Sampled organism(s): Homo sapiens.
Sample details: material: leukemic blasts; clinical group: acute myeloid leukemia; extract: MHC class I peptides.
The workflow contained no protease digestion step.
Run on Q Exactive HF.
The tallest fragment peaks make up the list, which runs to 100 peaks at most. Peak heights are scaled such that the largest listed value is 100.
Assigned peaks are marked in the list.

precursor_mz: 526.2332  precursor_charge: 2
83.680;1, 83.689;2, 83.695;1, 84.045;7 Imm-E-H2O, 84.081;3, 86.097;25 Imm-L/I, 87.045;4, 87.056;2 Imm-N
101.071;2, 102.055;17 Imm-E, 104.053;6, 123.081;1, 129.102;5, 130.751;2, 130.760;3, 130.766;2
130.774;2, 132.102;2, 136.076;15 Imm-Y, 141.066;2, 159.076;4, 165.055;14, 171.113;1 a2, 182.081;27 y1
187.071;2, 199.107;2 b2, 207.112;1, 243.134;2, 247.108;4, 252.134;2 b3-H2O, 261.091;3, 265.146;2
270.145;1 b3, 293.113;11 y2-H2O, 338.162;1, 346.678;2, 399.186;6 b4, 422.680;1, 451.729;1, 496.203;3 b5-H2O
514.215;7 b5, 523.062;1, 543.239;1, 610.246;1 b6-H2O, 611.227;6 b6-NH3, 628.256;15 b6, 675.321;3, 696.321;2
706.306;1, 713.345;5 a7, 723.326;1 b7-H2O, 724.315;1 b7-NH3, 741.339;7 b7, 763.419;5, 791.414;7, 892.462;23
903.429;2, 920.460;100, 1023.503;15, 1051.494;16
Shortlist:
#1 PTAEDNLEY, probability 99%
Mods: none; Formula: C45H66N10O19; Error: +1.2 ppm; Matched intensity: 39%; Cleavages seen: 7 of 8; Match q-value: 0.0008; Precursor neutral mass: 1050.452 Da; Order taken from the database: P1-T2